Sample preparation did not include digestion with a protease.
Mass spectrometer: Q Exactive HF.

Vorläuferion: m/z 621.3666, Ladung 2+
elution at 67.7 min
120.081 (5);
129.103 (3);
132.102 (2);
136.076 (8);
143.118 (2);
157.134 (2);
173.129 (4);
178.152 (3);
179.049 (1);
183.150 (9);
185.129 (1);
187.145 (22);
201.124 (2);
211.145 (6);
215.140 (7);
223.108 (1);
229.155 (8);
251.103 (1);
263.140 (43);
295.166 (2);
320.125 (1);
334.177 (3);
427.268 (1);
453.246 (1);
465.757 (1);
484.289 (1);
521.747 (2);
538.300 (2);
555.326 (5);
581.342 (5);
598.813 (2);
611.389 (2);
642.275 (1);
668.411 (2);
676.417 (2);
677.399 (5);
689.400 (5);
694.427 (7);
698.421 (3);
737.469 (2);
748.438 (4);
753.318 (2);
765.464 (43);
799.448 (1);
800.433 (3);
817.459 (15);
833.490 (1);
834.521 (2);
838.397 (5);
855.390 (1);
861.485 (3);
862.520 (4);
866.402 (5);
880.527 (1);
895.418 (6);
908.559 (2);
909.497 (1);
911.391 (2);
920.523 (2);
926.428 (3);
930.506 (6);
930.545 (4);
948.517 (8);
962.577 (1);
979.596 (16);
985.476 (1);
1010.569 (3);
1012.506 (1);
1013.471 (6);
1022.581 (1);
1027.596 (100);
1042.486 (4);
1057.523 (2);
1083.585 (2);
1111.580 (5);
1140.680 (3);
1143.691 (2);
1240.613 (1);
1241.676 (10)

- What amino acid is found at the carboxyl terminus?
  F, phenylalanine.

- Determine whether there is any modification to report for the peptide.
  Nope.

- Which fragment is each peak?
  263.14 → y2
334.18 → y3
689.40 → y6
817.46 → y7
930.55 → y8
1027.60 → y9
1140.68 → y10
215.14 → b2
908.56 → b8
979.60 → b9
800.43 → y7-NH3
1010.57 → y9-NH3
962.58 → b9-NH3
187.15 → a2
157.13 → internal LA-CO
183.15 → internal LP-CO
185.13 → internal LA
211.15 → internal LP
427.27 → internal NKLA
453.25 → internal PIQN
484.29 → internal IQNK
581.34 → internal PIQNK
694.43 → internal PIQNKL
120.08 → Imm-F

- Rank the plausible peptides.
  TLPIQNKLAPF (prob. 99%)

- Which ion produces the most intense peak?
  m/z 1027.596 = y9; the last 9 residues (PIQNKLAPF), charge 1+.

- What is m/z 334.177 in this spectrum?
  Peak at m/z 334.177, assigned y3: the last 3 residues (APF), charge 1+.

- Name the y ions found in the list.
  y2, y3, y6, y7, y8, y9 and y10.

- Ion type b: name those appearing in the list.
  b2, b8 and b9.